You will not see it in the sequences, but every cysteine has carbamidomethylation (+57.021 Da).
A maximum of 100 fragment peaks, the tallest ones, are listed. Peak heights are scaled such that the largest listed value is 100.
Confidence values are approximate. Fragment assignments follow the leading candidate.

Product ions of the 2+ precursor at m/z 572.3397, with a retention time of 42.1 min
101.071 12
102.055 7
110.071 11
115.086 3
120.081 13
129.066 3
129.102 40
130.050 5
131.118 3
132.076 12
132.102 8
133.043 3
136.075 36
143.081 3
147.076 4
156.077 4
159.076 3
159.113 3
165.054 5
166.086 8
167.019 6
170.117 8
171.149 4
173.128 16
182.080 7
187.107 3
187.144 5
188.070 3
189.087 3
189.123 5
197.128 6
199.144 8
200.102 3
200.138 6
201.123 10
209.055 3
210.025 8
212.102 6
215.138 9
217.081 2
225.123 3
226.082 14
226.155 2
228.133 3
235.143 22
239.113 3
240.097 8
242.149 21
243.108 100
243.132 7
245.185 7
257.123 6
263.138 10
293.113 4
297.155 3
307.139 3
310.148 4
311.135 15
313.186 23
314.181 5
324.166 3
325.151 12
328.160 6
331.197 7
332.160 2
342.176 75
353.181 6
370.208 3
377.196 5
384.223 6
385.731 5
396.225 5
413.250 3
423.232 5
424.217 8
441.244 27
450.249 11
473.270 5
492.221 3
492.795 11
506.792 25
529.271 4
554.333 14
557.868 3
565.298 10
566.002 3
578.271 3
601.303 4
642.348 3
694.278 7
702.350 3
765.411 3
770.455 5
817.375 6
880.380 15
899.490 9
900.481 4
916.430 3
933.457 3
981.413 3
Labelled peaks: y1 = 132.102 | y2 = 245.185 | b4 = 529.271 | b5 = 642.348 | b6 = 770.455 | b6^2 = 385.731 | b7 = 899.490 | b7^2 = 450.249 | b8^2 = 506.792 | b7-18^2 = 441.244 | immonium E = 102.055
Call: KERDLKEIL
Confidence in the match: probable
Could also be: none found
Share of listed intensity explained: 12%
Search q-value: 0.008
Protein: DCC-interacting protein 13-alpha (APPL1, Q9UKG1)
Measured neutral mass: 1142.665 Da

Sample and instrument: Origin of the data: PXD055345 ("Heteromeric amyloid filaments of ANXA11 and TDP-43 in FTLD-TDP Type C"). Organism: Homo sapiens. The sample: material: prefrontal cortex, sarkosyl-insoluble filament extract; clinical group: FTLD-TDP type C; extract: sarkosyl-insoluble, chymotrypsin digest; fraction: 1. Enzymatic digestion was performed using chymotrypsin. Instrument: Q Exactive Plus (fragmentation by HCD).